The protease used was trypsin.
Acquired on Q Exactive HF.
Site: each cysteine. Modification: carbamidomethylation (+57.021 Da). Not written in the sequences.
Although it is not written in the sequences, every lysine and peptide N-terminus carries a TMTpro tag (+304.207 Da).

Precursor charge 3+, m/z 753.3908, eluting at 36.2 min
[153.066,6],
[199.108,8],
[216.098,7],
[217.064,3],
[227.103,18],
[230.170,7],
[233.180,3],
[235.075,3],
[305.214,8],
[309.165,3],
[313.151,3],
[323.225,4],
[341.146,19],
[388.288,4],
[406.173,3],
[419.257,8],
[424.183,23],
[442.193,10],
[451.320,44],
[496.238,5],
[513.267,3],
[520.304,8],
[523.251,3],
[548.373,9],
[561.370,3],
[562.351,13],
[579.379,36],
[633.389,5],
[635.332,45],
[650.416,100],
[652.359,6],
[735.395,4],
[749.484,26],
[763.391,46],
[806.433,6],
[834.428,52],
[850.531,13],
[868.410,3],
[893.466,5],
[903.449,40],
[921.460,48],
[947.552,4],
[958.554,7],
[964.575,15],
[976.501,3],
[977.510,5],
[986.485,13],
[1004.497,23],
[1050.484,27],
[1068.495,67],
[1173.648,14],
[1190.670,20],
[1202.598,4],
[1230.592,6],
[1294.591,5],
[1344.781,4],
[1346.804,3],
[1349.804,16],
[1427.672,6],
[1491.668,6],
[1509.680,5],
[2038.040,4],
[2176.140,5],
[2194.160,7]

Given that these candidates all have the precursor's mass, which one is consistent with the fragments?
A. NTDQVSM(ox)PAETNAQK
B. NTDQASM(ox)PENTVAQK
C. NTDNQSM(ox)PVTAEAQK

Option: B; peptide: NTDQASM(ox)PENTVAQK. A count of matched b and y ions gives 7 for A, 16 for B and 6 for C.

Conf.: 0.99
What each peak is: int. PE-CO at 199.11, int. NT at 216.10, int. SM(ox)-H2O at 217.06, int. PE at 227.10, int. SM(ox) at 235.08, cleaved tag at 305.21, int. PEN at 341.15, b1 at 419.26, int. PENT at 442.19, y1 at 451.32, b2 at 520.30, y2-H2O at 561.37, y2-NH3 at 562.35, y2 at 579.38, y3-NH3 at 633.39, b3 at 635.33, y3 at 650.42, a4 at 735.40, y4 at 749.48, b4 at 763.39, a5 at 806.43, b5 at 834.43, y5 at 850.53, a6 at 893.47, b6-H2O at 903.45, b6 at 921.46, y6-NH3 at 947.55, y6 at 964.58, b7-CH4SO at 1004.50, b7-H2O at 1050.48, b7 at 1068.50, y8-NH3 at 1173.65, y8 at 1190.67, b9-CH4SO at 1230.59, b9 at 1294.59, b11-H2O at 1491.67, b11 at 1509.68